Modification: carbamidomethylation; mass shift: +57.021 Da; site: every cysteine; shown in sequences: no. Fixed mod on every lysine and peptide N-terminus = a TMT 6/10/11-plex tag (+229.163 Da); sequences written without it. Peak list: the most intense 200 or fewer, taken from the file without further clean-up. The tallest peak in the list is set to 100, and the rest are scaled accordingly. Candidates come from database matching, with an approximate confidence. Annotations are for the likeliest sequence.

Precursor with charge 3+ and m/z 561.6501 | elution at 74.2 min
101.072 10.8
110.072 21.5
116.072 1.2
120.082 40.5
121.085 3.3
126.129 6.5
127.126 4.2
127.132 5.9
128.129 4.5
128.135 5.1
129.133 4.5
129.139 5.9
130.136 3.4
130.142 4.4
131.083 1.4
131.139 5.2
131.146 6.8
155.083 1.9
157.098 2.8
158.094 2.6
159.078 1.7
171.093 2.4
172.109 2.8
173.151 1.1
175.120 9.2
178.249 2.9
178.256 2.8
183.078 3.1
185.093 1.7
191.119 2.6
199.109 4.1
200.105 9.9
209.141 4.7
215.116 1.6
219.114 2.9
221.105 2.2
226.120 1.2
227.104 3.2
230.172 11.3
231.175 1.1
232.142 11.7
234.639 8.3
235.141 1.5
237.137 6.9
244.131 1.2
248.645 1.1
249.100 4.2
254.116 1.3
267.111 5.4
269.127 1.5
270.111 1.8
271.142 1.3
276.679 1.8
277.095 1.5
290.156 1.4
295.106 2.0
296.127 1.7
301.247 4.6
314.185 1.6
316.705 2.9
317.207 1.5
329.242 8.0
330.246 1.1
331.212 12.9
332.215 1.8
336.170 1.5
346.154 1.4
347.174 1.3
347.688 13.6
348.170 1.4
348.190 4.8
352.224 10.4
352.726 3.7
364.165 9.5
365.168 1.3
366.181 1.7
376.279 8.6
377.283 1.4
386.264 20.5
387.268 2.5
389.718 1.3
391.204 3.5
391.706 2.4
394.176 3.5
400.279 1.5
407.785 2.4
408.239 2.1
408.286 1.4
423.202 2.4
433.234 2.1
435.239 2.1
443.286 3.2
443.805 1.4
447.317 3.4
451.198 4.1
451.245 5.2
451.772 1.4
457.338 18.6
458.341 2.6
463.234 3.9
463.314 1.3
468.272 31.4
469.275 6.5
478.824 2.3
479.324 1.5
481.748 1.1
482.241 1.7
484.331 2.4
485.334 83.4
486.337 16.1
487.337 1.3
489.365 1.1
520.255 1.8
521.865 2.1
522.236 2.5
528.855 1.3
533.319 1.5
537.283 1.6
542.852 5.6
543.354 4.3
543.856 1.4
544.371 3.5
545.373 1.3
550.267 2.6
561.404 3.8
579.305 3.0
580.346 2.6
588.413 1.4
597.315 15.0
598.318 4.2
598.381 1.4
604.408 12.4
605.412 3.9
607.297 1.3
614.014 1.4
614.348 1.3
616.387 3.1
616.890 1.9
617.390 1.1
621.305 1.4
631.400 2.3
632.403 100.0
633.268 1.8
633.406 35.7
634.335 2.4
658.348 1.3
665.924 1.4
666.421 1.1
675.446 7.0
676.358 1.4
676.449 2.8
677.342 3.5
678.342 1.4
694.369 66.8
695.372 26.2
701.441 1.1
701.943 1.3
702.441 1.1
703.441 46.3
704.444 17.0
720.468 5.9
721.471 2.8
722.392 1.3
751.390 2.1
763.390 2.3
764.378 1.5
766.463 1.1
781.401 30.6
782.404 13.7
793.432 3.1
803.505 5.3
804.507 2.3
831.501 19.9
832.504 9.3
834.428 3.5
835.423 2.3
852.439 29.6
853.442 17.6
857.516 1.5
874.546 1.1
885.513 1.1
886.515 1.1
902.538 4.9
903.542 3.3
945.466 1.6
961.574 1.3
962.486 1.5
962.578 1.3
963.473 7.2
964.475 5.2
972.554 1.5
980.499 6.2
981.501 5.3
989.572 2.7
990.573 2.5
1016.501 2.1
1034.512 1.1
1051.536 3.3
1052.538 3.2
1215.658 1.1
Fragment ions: 175.12 y1 +R, 232.14 y2 +G, 331.21 y3 +V, 468.27 y4 +H, 234.64 y4²⁺, 597.32 y5 +E, 694.37 y6 +P, 347.69 y6²⁺, 781.40 y7 +S, 391.20 y7²⁺, 852.44 y8 +A, 980.50 y9 +Q, 1051.54 y10 +A, 329.24 b1 +V, 386.26 b2 +G, 485.33 b3 +V, 632.40 b4 +F, 703.44 b5 +A, 831.50 b6 +Q, 902.54 b7 +A, 989.57 b8 +S, 1215.66 b10 +PE, 158.09 y1-NH3, 215.12 y2-NH3, 314.19 y3-NH3, 451.25 y4-NH3, 579.31 y5-H2O, 290.16 y5-H2O²⁺, 676.36 y6-H2O, 677.34 y6-NH3, 763.39 y7-H2O, 764.38 y7-NH3, 834.43 y8-H2O, 962.49 y9-H2O, 963.47 y9-NH3, 481.75 y9-H2O²⁺, 482.24 y9-NH3²⁺, 1034.51 y10-NH3, 885.51 b7-NH3, 301.25 a1, 457.34 a3, 604.41 a4, 675.45 a5, 803.51 a6, 874.55 a7, 961.57 a8, 131.08 internal-AS-CO, 157.10 internal-GV, 159.08 internal-AS, 172.11 internal-AQ-CO, 185.09 internal-SP, 191.12 internal-FA-CO, 199.11 internal-PE-CO, 200.11 internal-AQ, 209.14 internal-HV-CO, 219.11 internal-FA, 227.10 internal-PE, 237.14 internal-HV, 249.10 internal-EH-H2O, 267.11 internal-EH, 271.14 internal-AQA, 346.15 internal-PEH-H2O, 347.17 internal-FAQ, 348.17 internal-EHV-H2O, 364.17 internal-PEH, 366.18 internal-EHV, 423.20 internal-EHVG, 451.20 internal-SPEH, 463.23 internal-PEHV, 520.26 internal-PEHVG, 101.07 imm. Q, 110.07 imm. H, 120.08 imm. F, 230.17 tag ion, 126.13 tag reporter, 127.13 tag reporter, 127.13 tag reporter, 128.13 tag reporter, 128.14 tag reporter, 129.13 tag reporter, 129.14 tag reporter, 130.14 tag reporter, 130.14 tag reporter, 131.14 tag reporter, 131.15 tag reporter, 121.09 imm. F 13C, 231.18 tag ion 13C, 235.14 y4²⁺ 13C, 330.25 b1 13C, 332.22 y3 13C, 348.19 y6²⁺ 13C, 365.17 internal-PEH 13C, 387.27 b2 13C, 391.71 y7²⁺ 13C, 458.34 a3 13C, 469.28 y4 13C, 486.34 b3 13C, 487.34 b3 13C2, 598.32 y5 13C, 605.41 a4 13C, 633.41 b4 13C, 676.45 a5 13C, 678.34 y6-NH3 13C, 695.37 y6 13C, 704.44 b5 13C, 782.40 y7 13C, 804.51 a6 13C, 832.50 b6 13C, 835.42 y8-H2O 13C, 853.44 y8 13C, 886.52 b7-NH3 13C, 903.54 b7 13C, 962.58 a8 13C, 964.48 y9-NH3 13C, 981.50 y9 13C, 990.57 b8 13C, 1052.54 y10 13C
Best match: VGVFAQASPEHVGR
Probability: 99%
PTMs: only the fixed ones
Elemental formula: C72[13C]4H120N21[15N]O21
Calculated monoisotopic mass: 1681.9103 Da
Error: +10.8 ppm
Backbone bonds with an ion: 13 of 13
Protein: N-(5'-phosphoribosyl)anthranilate isomerase (trpF, B8FVH4)
Position in protein: 57-70
Neutral mass: 1681.928 Da
Order taken from the database: none

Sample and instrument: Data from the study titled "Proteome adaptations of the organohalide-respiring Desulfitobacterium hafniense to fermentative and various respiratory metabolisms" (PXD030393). Source organism: Desulfitobacterium hafniense DCB-2. The sample: strain: DCB-2; material: cells; extract: OFF-Gel peptide fraction; fraction: 09. Digestion protease: trypsin. Data were collected with HCD fragmentation on Orbitrap Fusion Lumos.